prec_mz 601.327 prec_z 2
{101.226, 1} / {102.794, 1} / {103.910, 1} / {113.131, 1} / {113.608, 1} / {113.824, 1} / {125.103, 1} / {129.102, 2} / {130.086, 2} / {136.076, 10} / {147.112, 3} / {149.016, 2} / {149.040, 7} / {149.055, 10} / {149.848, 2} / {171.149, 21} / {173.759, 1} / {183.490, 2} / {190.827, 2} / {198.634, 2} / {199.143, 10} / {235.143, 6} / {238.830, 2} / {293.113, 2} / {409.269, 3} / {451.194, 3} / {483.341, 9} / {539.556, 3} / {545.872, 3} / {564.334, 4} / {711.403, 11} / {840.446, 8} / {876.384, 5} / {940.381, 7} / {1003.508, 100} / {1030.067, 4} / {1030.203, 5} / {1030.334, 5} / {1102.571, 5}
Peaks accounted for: {"y1-H2O+": 129.102, "y1-NH3+": 130.086, "immonium Y": 136.076, "y1+": 147.112, "a2+": 171.149, "b2+": 199.143, "internal YE": 293.113, "y5+": 564.334, "y6+": 711.403, "y7+": 840.446, "y8+": 1003.508, "y9+": 1102.571}
Putative peptide: VVYEFSTTKK [near certain, 99%]
Mods: none; Calculated monoisotopic mass: 1200.6390 Da; Share of listed intensity explained: 66%; Cleavages seen: 6 of 9; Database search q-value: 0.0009; Measured neutral mass: 1200.639 Da

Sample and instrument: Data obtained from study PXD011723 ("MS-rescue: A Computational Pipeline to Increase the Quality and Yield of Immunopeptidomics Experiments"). Species sampled: Homo sapiens. Detergent lysis, W6/32 anti-HLA class I immunoprecipitation, acid elution, reversed-phase prefractionation pooled into two fractions (odd/even), nano-UPLC-MS/MS on Orbitrap Fusion Lumos, unspecific cleavage, label-free. Recorded for this sample: strain: Jurkat; material: cells; health: T-cell acute lymphoblastic leukemia; treatment: lysis with sodium deoxycholate; dose: 0.25% (w/v); extract: HLA class I immunoprecipitation (W6/32); fraction: pooled even fractions. No protease was used to prepare these peptides. Instrument used: Orbitrap Fusion Lumos.